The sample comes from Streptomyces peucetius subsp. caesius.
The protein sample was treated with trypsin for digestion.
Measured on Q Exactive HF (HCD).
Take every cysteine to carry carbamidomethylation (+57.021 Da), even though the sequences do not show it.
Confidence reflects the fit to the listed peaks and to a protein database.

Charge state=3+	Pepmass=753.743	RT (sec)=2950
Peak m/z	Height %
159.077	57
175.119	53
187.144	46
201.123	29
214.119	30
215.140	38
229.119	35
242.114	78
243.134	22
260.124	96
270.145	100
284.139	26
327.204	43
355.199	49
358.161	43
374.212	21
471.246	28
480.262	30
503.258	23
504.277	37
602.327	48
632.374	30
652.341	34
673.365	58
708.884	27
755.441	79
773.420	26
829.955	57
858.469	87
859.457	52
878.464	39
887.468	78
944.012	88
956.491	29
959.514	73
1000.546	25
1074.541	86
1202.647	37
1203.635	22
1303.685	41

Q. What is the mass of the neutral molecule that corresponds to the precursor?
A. Multiplying (m/z − 1.00728) by 3 gives a neutral mass of 2258.207 Da.

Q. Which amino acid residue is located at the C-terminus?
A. Arginine, symbol R.

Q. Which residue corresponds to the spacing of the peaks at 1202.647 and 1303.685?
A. It works out to 101.038, which fits threonine (T) (residue mass 101.048).

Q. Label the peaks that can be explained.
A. b(3) (260.124); y(16)++ (944.012); y(7) (858.469); y(9) (1074.541); b(3)-H2O (242.114); y(15)++ (887.468); y(8) (959.514); b(2) (159.077); y(14)++ (829.955); y(1) (175.119); b(4)-H2O (355.199); int. TL-CO (187.144); int. DLE (358.161); y(11) (1303.685); b(16)++ (878.464); int. TL (215.140); y(10) (1202.647); y(4) (504.277); int. LD (229.119); y(11)++ (652.341); y(5) (632.374); y(8)++ (480.262); int. LS (201.123); int. LDLE (471.246); y(12)++ (708.884); y(13)++ (773.420); y(17)++ (1000.546); int. LE (243.134)

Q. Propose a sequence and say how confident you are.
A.
  TGTLLDLELTKDTPEKLSER (near certain)

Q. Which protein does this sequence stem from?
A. Chorismate dehydratase (mqnA, A0ABY6I9T3), residues 37 to 56.

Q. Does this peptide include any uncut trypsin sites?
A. Missed after K11 and K16; count 2.

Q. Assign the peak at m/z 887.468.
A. The peak at m/z 887.468 is y(15)++: the last 15 residues (DLELTKDTPEKLSER), charge 2+.